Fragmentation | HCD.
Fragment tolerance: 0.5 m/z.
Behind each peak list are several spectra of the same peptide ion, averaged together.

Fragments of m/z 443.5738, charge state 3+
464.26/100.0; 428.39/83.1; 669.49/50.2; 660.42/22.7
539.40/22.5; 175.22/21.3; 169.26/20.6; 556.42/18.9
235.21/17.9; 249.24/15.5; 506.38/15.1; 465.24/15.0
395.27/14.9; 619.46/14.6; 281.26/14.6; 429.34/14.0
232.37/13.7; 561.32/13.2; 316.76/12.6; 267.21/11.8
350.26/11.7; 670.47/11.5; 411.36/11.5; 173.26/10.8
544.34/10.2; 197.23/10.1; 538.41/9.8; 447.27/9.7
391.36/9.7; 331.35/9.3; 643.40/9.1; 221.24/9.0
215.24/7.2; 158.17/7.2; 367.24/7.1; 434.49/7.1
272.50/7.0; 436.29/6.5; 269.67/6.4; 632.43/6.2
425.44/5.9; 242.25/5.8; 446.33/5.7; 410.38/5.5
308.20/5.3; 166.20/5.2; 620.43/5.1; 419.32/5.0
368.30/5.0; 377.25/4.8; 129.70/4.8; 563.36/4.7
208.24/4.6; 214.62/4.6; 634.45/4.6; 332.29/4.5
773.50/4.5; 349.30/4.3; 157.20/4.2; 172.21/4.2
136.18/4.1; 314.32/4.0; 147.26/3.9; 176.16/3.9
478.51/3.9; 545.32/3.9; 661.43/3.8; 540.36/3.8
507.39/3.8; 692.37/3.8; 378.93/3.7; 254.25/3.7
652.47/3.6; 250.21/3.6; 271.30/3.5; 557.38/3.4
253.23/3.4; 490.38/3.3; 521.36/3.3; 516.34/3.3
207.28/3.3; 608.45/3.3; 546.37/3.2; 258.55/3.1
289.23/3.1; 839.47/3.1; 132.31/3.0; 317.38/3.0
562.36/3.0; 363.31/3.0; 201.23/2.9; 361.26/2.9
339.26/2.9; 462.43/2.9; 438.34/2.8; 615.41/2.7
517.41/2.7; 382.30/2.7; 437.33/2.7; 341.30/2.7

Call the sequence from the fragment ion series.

With m/z 443.5738 and charge 3+, the precursor has a neutral mass of 1327.700 Da.

y ladder, read from the C-terminal end, beginning with water plus a proton (19.018):
y1 175.22: +156.20 = R
y2 232.37: +57.15 = G
y3 331.35: +98.98 = V
y4 428.39: +97.04 = P
y5 556.42: +128.03 = K/Q
y6 669.49: +113.07 = L/I
End of the y ladder to MH+: 659.22 = unidentified residues

b series, N-terminal end first, starting from the mass of a proton (1.007):
b? 235.21: +234.20 = unidentified residues
b? 350.26: +115.05 = D
b? 464.26: +114.00 = N
b? 561.32: +97.06 = P
b? 660.42: +99.10 = V
b? 773.50: +113.08 = L/I

What the steps support is [gap 234.20]DNPVL(K/Q)PVGR; they leave the rest open. L = Leu or Ile.

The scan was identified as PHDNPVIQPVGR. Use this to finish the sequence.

234.20: PH, 234.112 by calculation
The peptide's calculated mass is 1327.700 Da.

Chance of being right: 0.99
Marked peaks:
m/z 175.22: y1
m/z 232.37: y2
m/z 331.35: y3
m/z 428.39: y4
m/z 556.42: y5
m/z 669.49: y6
m/z 235.21: b2
m/z 350.26: b3
m/z 464.26: b4
m/z 561.32: b5
m/z 281.26: b5^2+
m/z 660.42: b6
m/z 773.50: b7
m/z 538.41: y5-H2O
m/z 447.27: b4-NH3
m/z 544.34: b5-NH3
m/z 643.40: b6-NH3
m/z 411.36: y4-NH3 or y11^3+
m/z 429.34: y4 M+1
m/z 465.24: b4 M+1
m/z 545.32: b5-NH3 M+1
m/z 557.38: y5 M+1
m/z 562.36: b5 M+1
m/z 661.43: b6 M+1
m/z 670.47: y6 M+1